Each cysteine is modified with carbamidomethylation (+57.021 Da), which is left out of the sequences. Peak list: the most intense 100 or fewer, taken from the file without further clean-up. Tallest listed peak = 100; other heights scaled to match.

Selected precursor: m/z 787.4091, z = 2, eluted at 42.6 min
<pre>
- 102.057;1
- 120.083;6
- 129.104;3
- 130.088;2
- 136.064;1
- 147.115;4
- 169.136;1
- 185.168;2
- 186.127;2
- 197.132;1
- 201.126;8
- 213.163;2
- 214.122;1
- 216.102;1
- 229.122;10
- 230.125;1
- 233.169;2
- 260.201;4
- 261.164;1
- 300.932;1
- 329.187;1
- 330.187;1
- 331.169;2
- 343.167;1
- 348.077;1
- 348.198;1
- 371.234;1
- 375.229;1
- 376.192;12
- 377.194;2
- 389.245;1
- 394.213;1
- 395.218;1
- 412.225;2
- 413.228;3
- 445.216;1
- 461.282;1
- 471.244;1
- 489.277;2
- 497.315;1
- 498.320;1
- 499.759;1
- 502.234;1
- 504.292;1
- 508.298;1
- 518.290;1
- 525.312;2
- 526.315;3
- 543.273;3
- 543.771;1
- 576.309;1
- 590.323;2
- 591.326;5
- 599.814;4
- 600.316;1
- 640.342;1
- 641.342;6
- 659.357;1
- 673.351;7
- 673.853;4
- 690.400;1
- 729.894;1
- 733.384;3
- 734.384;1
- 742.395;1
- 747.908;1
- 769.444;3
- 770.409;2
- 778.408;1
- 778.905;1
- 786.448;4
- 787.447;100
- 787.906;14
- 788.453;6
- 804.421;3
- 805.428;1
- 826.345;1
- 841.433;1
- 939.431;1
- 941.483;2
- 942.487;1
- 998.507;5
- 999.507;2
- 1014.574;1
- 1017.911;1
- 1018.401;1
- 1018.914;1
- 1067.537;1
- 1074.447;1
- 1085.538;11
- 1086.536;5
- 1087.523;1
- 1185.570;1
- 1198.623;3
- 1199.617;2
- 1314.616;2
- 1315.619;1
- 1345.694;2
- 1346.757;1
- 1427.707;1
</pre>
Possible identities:
1. DIFISGHASQEELK | 99%
PTMs: none | Elemental formula: C69H108N18O24 | Theoretical neutral mass: 1572.7784 Da | Matched intensity: 42% | Bonds covered: 12 of 13 | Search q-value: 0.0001 | From protein: Ribonuclease J (rnjB, A0A1D2KR52) | Order not shown by the fragments: S9-Q10
Annotation: immonium E (102.057) | immonium F (120.083) | y1-H2O (129.104) | y1-NH3 (130.088) | y1 (147.115) | a2 (201.126) | internal SQ (216.102) | b2 (229.122) | b2 isotope (230.125) | internal IF-CO (233.169) | y2 (260.201) | internal IF (261.164) | a3 (348.198) | y3-H2O (371.234) | b3 (376.192) | b3 isotope (377.194) | y3 (389.245) | a4 (461.282) | y8 2+ (471.244) | b4 (489.277) | y9 2+ (499.759) | y4 (518.290) | y10 2+ (543.273) | y10 2+ isotope (543.771) | b5 (576.309) | y11 2+ (599.814) | y11 2+ isotope (600.316) | y12 2+ (673.351) | y12 2+ isotope (673.853) | y13 2+ (729.894) | y6 (733.384) | y6 isotope (734.384) | prec-H2O 2+ (778.408) | prec-H2O 2+ isotope (778.905) | y7 (804.421) | y7 isotope (805.428) | b8 (841.433) | y8 (941.483) | y8 isotope (942.487) | y9 (998.507) | y9 isotope (999.507) | y10-H2O (1067.537) | y10 (1085.538) | y10 isotope (1086.536) | b11 (1185.570) | y11 (1198.623) | y11 isotope (1199.617) | b12 (1314.616) | b12 isotope (1315.619) | y12 (1345.694) | b13 (1427.707)

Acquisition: Conditions of this sample: material: bacterial cells; medium: meat simulation medium; time: exponential growth phase. Proteins were cut into peptides with trypsin. Recorded with HCD fragmentation (instrument: Q Exactive HF-X).